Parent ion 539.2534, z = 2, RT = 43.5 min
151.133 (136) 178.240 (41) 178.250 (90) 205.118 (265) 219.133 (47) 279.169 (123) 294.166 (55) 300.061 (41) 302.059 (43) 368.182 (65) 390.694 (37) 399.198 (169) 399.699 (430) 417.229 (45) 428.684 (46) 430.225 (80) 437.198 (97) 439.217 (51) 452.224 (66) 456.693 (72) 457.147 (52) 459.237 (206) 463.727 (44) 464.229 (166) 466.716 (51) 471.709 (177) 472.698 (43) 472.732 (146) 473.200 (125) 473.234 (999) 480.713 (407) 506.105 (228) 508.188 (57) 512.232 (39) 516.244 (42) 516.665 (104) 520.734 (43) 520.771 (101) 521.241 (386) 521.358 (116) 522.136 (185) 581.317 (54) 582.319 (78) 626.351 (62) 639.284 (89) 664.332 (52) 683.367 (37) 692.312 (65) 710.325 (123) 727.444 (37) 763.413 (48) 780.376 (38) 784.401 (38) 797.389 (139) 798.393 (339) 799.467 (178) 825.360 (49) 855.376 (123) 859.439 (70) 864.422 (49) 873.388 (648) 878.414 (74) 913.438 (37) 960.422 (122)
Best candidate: EHFPQAYSV
Posterior probability: 0.99
Mods: none; Molecular formula: C50H68N12O15; Calculated monoisotopic mass: 1076.4927 Da; Precursor error: -0.4 ppm; Explained intensity: 28%; Backbone bonds with an ion: 5 of 8; Protein: Tyrosine-protein phosphatase non-receptor type 23 (PTPN23, Q9H3S7); Observed mass: 1076.492 Da; Stretches of unproven order: E1-F3, P4-Q5
Peak labels: 205.118 = y2 | 368.182 = y3 | 428.684 = b7-NH3++ | 437.198 = b7++ | 439.217 = y4 | 471.709 = b8-H2O++ | 480.713 = b8++ | 639.284 = b5 | 664.332 = y6 | 692.312 = b6-H2O | 710.325 = b6 | 855.376 = b7-H2O | 873.388 = b7 | 960.422 = b8

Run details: Species of origin: Homo sapiens. Sample conditions: material: CD34-enriched hematopoietic progenitor cells from mobilized blood; clinical group: benign (no hematological malignancy); extract: HLA class I peptides (W6/32 immunoaffinity); method: nano-LC-MS/MS, Orbitrap Fusion Lumos, CID, positive. Peptides analyzed as is, no protease digest. Precursors were fragmented using CID.